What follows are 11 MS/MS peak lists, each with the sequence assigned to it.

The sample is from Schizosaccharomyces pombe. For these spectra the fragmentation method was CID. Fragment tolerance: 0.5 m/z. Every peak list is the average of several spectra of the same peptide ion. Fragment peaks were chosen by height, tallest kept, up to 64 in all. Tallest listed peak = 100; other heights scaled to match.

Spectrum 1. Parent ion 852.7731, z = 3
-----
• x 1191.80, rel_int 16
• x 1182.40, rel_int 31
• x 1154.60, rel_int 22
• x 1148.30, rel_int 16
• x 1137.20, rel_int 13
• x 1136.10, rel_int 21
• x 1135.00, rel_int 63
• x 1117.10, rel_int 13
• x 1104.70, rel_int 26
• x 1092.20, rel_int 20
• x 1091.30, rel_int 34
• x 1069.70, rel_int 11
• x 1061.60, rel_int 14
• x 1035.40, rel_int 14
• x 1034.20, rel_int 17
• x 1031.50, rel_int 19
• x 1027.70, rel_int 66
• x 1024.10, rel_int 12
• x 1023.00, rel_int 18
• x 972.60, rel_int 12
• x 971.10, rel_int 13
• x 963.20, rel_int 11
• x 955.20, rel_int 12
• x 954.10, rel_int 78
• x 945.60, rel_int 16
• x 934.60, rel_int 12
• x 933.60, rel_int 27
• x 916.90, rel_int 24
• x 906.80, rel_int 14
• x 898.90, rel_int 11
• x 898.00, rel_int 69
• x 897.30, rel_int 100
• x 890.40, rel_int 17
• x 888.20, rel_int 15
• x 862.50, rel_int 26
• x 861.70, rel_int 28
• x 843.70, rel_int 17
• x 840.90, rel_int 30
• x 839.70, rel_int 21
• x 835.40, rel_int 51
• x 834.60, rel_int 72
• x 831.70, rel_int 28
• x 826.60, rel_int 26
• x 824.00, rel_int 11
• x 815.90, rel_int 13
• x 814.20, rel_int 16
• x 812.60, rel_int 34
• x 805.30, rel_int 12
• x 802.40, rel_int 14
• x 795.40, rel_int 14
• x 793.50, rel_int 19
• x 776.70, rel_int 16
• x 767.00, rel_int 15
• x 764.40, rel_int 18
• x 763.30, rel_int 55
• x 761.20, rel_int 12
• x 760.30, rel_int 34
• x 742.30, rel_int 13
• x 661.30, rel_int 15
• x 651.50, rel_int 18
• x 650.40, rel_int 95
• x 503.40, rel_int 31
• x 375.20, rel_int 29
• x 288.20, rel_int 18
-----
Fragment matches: 288.20 is y2+, 375.20 is y3+, 503.40 is y4+, 650.40 is y5+, 651.50 is y5+ M+1, 661.30 is b6+, 742.30 is b7-H2O+, 760.30 is b7+, 761.20 is b7+ M+1, 763.30 is y6+, 764.40 is y6+ M+1, 805.30 is y15++, 812.60 is b16++, 834.60 is y7+, 897.30 is b18++, 933.60 is y8+, 934.60 is y8+ M+1, 954.10 is b19++, 1027.70 is b20++, 1061.60 is y10+, 1091.30 is b21++, 1135.00 is b22++, 1191.80 is b23++
Suggested sequence: ALEM[+15.9949]AEVTSSLSM[+15.9949]LGAVALFQSLR (0.99)
Matched intensity: 52%; Protein's organism: Schizosaccharomyces pombe

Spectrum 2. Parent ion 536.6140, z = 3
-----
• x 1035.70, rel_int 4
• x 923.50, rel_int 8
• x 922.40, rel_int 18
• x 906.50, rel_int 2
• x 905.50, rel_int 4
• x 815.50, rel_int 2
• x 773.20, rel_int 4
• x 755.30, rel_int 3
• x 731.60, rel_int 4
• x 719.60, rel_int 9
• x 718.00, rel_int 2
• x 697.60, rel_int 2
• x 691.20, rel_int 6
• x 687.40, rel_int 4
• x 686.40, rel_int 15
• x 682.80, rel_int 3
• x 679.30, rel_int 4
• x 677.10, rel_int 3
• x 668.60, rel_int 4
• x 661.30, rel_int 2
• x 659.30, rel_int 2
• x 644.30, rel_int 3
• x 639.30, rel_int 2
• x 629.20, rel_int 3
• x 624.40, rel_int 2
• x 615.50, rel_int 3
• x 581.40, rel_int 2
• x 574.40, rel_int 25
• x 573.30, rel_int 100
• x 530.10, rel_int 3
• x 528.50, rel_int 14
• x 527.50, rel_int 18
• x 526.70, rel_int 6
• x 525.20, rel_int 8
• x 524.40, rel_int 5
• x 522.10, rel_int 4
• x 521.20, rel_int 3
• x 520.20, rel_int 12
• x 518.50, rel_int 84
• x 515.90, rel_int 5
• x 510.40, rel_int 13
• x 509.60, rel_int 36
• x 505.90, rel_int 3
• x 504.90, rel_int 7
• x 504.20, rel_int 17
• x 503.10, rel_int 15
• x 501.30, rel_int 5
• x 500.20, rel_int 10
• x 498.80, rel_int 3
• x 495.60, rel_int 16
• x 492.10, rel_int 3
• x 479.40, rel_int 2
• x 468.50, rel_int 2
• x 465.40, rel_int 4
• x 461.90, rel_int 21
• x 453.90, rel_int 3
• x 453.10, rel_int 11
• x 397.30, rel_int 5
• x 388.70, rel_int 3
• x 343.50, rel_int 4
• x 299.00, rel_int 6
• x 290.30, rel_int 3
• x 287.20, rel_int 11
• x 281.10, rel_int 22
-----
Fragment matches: 287.20 is y5++, 397.30 is b7++, 453.10 is b8-H2O++ or b8-NH3++, 461.90 is b8++, 465.40 is y8++, 509.60 is b9-H2O++ or b9-NH3++, 518.50 is b9++, 573.30 is y5+, 574.40 is y5+ M+1, 661.30 is b6-H2O+, 679.30 is b6+, 686.40 is y6+, 687.40 is y6+ M+1, 719.60 is y12++, 815.50 is y7+, 922.40 is b8+, 923.50 is b8+ M+1
Suggested sequence: GLLHEENELPSIEK (0.99)
Matched intensity: 57%; Protein's organism: Schizosaccharomyces pombe

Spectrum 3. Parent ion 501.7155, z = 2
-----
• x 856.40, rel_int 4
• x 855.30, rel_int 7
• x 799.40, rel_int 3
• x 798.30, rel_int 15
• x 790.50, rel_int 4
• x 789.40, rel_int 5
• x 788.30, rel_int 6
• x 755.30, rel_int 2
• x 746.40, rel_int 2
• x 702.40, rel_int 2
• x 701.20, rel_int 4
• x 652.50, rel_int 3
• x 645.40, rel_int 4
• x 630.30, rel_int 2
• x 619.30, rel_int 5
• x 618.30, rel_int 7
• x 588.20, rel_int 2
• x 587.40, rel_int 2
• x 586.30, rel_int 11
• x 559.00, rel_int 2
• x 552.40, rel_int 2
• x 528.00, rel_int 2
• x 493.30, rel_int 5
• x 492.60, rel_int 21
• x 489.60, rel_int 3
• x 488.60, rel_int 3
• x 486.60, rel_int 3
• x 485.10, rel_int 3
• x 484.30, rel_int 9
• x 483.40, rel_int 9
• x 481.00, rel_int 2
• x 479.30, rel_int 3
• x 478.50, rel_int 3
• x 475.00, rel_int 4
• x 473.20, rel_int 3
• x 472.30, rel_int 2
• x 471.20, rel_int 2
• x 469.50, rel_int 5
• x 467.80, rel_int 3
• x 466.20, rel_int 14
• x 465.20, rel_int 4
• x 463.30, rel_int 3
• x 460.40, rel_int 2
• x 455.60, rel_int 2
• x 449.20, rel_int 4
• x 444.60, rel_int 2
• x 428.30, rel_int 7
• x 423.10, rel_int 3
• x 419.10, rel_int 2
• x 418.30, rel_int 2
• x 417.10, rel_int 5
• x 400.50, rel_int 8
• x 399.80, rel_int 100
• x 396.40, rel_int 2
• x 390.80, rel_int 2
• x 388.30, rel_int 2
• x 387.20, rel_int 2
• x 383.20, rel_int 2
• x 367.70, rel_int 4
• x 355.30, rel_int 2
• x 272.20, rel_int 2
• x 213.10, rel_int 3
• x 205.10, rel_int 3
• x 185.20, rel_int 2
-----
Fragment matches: 205.10 is b2+, 399.80 is y6++, 417.10 is b4+, 418.30 is b4+ M+1, 423.10 is y3+, 492.60 is precursor-H2O++, 586.30 is y4+, 587.40 is y4+ M+1, 701.20 is y5+, 798.30 is y6+, 799.40 is y6+ M+1, 855.30 is y7+
Suggested sequence: FGPDYM[+15.9949]EK (0.99)
Matched intensity: 49%; Protein's organism: Schizosaccharomyces pombe

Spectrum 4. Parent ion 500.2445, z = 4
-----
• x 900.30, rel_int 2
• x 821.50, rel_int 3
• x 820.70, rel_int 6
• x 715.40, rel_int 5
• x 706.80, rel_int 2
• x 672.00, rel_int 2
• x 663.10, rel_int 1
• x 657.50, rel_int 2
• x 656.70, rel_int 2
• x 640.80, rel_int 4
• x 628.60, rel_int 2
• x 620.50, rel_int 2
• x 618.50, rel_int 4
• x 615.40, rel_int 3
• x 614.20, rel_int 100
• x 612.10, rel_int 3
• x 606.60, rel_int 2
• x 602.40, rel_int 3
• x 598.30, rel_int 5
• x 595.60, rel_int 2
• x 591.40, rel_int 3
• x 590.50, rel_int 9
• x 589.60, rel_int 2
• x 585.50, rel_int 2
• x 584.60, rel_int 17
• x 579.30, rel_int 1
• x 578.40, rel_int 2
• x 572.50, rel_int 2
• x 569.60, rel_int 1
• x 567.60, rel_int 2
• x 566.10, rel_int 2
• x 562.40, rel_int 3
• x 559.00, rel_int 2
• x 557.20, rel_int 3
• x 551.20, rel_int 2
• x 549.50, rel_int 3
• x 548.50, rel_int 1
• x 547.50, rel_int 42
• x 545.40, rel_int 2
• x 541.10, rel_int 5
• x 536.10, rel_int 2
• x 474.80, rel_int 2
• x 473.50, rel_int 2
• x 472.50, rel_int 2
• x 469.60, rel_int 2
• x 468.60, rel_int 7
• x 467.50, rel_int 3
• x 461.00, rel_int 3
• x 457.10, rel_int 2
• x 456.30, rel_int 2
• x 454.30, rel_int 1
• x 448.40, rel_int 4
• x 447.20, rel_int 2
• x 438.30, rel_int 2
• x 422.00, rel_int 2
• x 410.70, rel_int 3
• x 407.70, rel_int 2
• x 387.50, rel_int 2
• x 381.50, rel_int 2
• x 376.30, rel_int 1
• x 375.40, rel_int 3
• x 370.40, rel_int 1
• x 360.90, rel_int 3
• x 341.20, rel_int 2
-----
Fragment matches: 456.30 is b5+, 547.50 is y14+++, 584.60 is y15-H2O+++, 590.50 is y15+++, 598.30 is y10++, 614.20 is y16+++, 640.80 is b12++, 672.00 is y11++, 715.40 is y12++
Suggested sequence: GTAEPLSFDHKPNNDVEK (0.99)
Matched intensity: 59%; Protein's organism: Schizosaccharomyces pombe

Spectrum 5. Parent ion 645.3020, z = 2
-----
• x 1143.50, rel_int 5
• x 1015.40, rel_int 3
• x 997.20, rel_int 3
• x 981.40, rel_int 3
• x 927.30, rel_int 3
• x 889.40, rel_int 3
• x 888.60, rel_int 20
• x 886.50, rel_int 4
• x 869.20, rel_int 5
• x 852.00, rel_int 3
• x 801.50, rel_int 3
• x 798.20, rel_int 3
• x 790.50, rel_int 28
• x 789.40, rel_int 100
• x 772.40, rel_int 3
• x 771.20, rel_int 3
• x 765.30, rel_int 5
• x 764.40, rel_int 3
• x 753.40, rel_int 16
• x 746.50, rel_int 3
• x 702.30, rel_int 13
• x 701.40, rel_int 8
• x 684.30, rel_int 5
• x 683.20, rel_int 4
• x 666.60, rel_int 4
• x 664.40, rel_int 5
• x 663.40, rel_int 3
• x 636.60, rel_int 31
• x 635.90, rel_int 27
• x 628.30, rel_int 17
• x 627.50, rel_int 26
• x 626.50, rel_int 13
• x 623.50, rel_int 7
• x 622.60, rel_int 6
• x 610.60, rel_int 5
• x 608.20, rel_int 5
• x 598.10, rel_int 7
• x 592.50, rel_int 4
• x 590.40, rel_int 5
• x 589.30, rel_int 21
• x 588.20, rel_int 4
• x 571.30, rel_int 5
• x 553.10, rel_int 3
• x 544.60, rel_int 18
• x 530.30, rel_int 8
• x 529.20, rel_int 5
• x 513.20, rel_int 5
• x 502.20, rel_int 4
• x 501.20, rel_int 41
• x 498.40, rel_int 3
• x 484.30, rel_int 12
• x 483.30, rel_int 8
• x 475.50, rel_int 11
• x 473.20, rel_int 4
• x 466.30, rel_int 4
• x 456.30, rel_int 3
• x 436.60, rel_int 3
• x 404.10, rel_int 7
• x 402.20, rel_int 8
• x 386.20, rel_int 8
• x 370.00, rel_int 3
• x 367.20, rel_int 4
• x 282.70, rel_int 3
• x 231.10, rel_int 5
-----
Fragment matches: 231.10 is b2+, 386.20 is y3-H2O+ or y7-H2O++, 402.20 is b4+, 404.10 is y3+, 473.20 is a5+, 475.50 is y4+, 483.30 is b5-H2O+, 484.30 is b5-NH3+, 501.20 is b5+, 502.20 is b5+ M+1, 588.20 is b6+, 589.30 is y5+, 590.40 is y5+ M+1, 636.60 is precursor-H2O++, 701.40 is b7+, 702.30 is y6+, 772.40 is y7-NH3+, 789.40 is y7+, 790.50 is y7+ M+1, 886.50 is b9+, 888.60 is y8+, 889.40 is y8+ M+1, 1015.40 is b10+, 1143.50 is b11+
Suggested sequence: DDGNVSLNAEQK (0.99)
Matched intensity: 58%; Protein's organism: Schizosaccharomyces pombe

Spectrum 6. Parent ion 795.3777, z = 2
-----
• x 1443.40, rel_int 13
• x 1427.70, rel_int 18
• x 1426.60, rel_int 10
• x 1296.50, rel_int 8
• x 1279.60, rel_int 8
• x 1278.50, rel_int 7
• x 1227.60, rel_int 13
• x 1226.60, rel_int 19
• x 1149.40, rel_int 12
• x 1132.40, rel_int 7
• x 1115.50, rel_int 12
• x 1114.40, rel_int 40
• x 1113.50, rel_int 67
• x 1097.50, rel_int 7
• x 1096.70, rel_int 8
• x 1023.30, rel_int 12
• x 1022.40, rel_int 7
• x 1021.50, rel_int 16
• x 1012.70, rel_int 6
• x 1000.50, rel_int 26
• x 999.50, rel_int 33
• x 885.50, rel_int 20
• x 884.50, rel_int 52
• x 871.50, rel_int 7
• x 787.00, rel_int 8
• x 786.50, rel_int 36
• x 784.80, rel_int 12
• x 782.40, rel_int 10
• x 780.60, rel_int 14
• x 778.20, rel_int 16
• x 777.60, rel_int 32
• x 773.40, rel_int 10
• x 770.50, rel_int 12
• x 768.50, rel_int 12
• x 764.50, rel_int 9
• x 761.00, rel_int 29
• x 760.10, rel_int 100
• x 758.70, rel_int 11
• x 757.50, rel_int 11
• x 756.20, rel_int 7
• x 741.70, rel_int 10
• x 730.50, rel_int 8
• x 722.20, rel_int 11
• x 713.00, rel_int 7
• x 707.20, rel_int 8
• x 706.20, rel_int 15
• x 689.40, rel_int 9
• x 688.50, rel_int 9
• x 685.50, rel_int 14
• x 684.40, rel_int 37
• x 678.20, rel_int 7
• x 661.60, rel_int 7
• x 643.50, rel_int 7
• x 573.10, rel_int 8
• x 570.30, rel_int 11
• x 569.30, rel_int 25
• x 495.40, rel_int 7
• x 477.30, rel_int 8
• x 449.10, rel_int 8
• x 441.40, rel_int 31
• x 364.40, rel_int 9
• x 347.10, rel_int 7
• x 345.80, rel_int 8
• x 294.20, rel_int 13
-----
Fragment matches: 294.20 is y2+, 347.10 is b3-NH3+, 441.40 is y3+, 477.30 is b4+, 569.30 is y4+, 570.30 is y4+ M+1, 684.40 is y5+, 685.50 is y5+ M+1, 706.20 is b6+, 707.20 is b6+ M+1, 713.00 is y12-H2O++, 786.50 is precursor-H2O++, 884.50 is y7+, 885.50 is y7+ M+1, 999.50 is y8+, 1000.50 is y8+ M+1, 1021.50 is b9+, 1022.40 is b9+ M+1, 1113.50 is y9+, 1114.40 is y9+ M+1, 1132.40 is b10-NH3+, 1149.40 is b10+, 1226.60 is y10+, 1227.60 is y10+ M+1, 1278.50 is b11-H2O+, 1279.60 is b11-NH3+, 1296.50 is b11+, 1426.60 is b12-NH3+
Suggested sequence: FSELNDSLDQFFK (0.99)
Matched intensity: 54%; Protein's organism: Schizosaccharomyces pombe

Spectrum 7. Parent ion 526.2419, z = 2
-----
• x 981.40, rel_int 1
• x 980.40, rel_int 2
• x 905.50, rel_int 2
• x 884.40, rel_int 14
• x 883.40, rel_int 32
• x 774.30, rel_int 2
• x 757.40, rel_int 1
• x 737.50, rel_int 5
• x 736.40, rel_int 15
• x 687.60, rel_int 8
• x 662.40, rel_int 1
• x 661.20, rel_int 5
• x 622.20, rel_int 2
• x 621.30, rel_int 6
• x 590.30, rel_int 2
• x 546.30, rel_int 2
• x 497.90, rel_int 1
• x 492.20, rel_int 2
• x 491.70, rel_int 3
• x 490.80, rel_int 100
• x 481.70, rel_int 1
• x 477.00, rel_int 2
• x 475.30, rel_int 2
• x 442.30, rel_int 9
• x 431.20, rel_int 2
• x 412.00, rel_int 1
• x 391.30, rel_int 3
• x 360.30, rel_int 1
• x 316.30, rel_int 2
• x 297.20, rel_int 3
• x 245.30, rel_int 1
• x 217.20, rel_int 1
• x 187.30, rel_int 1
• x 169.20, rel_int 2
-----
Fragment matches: 169.20 is b2+, 316.30 is b3+, 391.30 is y3+, 442.30 is y7++, 490.80 is y8++, 546.30 is b5+, 621.30 is y5+, 622.20 is y5+ M+1, 661.20 is b6+, 736.40 is y6+, 737.50 is y6+ M+1, 883.40 is y7+, 884.40 is y7+ M+1, 905.50 is b8+
Suggested sequence: APFDDDLMK (0.99)
Matched intensity: 84%; Protein's organism: Schizosaccharomyces pombe

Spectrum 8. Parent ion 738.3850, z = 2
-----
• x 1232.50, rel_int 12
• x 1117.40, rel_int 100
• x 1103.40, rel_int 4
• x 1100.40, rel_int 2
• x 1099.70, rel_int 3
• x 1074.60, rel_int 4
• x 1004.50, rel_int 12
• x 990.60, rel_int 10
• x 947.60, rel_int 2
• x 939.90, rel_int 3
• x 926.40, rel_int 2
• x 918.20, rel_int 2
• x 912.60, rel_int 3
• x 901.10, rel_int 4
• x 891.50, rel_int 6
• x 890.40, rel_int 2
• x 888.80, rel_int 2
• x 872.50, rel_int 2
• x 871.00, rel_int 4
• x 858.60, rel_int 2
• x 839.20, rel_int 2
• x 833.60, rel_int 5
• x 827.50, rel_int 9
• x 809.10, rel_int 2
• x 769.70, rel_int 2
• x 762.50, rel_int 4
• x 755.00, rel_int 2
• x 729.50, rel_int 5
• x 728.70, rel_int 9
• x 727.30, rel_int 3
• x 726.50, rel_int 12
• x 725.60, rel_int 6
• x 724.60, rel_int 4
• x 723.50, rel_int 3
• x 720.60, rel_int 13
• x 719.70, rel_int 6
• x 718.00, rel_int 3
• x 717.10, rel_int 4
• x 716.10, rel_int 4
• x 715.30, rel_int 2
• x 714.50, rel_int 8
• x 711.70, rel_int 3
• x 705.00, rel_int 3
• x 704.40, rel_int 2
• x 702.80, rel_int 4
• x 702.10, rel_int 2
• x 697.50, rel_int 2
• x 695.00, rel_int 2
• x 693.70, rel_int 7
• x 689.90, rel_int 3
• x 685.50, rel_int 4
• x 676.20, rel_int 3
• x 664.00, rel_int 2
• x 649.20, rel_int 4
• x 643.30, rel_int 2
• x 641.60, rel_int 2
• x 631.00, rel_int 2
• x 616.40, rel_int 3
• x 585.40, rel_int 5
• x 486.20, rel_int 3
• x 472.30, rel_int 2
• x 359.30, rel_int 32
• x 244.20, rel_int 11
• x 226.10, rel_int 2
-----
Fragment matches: 226.10 is y2-H2O+, 244.20 is y2+, 359.30 is y3+, 472.30 is y4+, 486.20 is b4+, 585.40 is y5+, 616.40 is y10++, 649.20 is b5+, 697.50 is y6-NH3+, 714.50 is y6+, 762.50 is b6+, 827.50 is y7+, 891.50 is b7+, 990.60 is y8+, 1004.50 is b8+, 1099.70 is b9-H2O+, 1117.40 is b9+, 1232.50 is b10+
Suggested sequence: DEQLYLEIIDPK (0.99)
Matched intensity: 58%; Protein's organism: Schizosaccharomyces pombe

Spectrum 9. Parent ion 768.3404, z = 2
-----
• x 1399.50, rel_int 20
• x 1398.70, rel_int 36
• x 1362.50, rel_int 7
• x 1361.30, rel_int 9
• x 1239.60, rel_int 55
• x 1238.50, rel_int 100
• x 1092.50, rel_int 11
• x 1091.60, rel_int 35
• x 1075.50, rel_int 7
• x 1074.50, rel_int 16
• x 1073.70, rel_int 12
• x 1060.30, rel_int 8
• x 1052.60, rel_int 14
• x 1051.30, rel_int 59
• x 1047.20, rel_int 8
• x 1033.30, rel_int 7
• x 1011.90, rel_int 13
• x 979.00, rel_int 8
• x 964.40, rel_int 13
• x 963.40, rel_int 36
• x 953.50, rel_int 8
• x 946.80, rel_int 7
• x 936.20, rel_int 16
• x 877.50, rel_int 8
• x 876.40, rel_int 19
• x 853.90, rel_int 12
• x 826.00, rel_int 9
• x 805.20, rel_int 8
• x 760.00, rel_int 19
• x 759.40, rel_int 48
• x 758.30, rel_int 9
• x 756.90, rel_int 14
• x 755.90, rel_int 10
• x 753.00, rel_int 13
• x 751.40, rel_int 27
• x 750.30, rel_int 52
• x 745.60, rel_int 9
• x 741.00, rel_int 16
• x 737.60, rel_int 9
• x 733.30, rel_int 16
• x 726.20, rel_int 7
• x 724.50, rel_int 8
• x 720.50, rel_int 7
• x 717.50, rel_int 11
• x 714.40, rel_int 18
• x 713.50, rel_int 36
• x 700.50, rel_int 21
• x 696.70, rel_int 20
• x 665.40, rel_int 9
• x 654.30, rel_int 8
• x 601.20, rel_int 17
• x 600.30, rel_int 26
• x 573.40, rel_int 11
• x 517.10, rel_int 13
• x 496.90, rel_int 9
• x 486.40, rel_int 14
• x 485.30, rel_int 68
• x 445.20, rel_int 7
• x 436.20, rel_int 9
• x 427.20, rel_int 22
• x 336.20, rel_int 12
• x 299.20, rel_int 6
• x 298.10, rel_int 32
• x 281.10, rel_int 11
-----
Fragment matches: 298.10 is b2+, 427.20 is b3-H2O+, 445.20 is b3+, 485.30 is y3+, 486.40 is y3+ M+1, 573.40 is b4+, 600.30 is y4+, 713.50 is y5+, 714.40 is y5+ M+1, 759.40 is precursor-H2O++, 805.20 is b6-H2O+, 876.40 is y6+, 877.50 is y6+ M+1, 963.40 is y7+, 964.40 is y7+ M+1, 1033.30 is b8-H2O+, 1051.30 is b8+, 1074.50 is y8-NH3+, 1075.50 is y8-NH3+ M+1, 1091.60 is y8+, 1092.50 is y8+ M+1, 1238.50 is y9+, 1239.60 is y9+ M+1, 1398.70 is y10+, 1399.50 is y10+ M+1
Suggested sequence: HC[+57.0215]FQSYIDYFR (0.99)
Matched intensity: 59%; Protein's organism: Schizosaccharomyces pombe

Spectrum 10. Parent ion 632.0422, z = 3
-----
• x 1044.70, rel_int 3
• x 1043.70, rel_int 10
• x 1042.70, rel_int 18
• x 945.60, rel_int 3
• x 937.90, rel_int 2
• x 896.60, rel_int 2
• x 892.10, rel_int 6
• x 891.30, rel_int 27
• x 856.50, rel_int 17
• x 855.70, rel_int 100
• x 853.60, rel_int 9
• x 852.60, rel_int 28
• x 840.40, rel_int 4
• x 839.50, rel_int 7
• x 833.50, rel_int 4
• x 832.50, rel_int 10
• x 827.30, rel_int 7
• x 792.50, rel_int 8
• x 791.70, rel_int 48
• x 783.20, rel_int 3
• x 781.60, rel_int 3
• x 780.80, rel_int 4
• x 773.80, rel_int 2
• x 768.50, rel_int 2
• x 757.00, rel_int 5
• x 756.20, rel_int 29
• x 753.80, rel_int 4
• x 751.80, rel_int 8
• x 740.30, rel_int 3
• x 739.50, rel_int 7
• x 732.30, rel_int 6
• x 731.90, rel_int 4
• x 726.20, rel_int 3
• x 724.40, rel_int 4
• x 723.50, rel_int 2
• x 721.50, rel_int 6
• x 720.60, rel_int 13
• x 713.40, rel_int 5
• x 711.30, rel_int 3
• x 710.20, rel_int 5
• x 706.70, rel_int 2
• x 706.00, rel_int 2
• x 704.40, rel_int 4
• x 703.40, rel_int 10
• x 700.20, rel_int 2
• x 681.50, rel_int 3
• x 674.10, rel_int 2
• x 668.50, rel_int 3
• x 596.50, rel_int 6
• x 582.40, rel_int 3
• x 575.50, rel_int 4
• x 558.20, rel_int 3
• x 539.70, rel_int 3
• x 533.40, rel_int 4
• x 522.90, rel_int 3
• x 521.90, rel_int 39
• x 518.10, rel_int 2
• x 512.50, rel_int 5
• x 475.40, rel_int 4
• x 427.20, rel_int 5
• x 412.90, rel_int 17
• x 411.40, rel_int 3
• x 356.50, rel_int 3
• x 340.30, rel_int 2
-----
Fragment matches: 521.90 is y10++, 533.40 is y5+, 596.50 is b13++, 681.50 is b15++, 703.40 is y7+, 704.40 is y7+ M+1, 720.60 is y14++, 739.50 is b9+, 756.20 is y15++, 791.70 is y16++, 832.50 is y8+, 833.50 is y8+ M+1, 852.60 is b10+, 853.60 is b10+ M+1, 855.70 is y18++, 891.30 is y19++, 945.60 is y9+, 1042.70 is y10+, 1043.70 is y10+ M+1
Suggested sequence: IAGAAAARGLPLEAVTTIAK (0.99)
Matched intensity: 66%; Protein's organism: Schizosaccharomyces pombe

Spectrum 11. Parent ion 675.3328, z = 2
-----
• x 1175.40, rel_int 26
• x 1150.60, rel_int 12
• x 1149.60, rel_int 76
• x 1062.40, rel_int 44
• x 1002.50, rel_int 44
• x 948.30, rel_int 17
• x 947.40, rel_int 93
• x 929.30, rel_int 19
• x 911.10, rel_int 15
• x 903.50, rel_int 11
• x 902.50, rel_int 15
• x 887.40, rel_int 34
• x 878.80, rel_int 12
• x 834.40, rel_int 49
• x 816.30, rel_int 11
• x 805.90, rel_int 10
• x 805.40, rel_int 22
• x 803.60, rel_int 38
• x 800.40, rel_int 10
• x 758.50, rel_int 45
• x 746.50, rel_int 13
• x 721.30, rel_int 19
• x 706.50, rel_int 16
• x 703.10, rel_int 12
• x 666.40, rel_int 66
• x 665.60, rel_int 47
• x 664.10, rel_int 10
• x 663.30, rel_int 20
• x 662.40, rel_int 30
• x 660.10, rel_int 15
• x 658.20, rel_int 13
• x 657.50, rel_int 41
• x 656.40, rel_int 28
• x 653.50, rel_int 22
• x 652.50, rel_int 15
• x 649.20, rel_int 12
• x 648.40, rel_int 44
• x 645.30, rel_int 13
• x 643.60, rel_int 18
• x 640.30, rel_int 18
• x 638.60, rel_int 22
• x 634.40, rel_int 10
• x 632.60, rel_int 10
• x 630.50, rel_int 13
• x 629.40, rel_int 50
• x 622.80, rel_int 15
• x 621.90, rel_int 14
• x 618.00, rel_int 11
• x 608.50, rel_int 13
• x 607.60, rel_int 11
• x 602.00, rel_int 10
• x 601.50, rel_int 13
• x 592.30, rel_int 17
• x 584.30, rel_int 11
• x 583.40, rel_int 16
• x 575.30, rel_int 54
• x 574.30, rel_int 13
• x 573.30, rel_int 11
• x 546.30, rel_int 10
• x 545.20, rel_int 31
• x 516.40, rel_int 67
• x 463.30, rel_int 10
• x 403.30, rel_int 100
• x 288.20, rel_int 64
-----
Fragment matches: 288.20 is y2+, 403.30 is y3+, 463.30 is b4+, 516.40 is y4+, 574.30 is b5-H2O+, 575.30 is y9++, 592.30 is b5+, 629.40 is y5+, 630.50 is y5+ M+1, 666.40 is precursor-H2O++, 721.30 is b6+, 758.50 is y6+, 816.30 is b7-H2O+, 834.40 is b7+, 887.40 is y7+, 929.30 is b8-H2O+, 947.40 is b8+, 948.30 is b8+ M+1, 1002.50 is y8+, 1062.40 is b9+, 1149.60 is y9+, 1150.60 is y9+ M+1, 1175.40 is b10+
Suggested sequence: AEFDEELLDLR (0.99)
Matched intensity: 56%; Protein's organism: Schizosaccharomyces pombe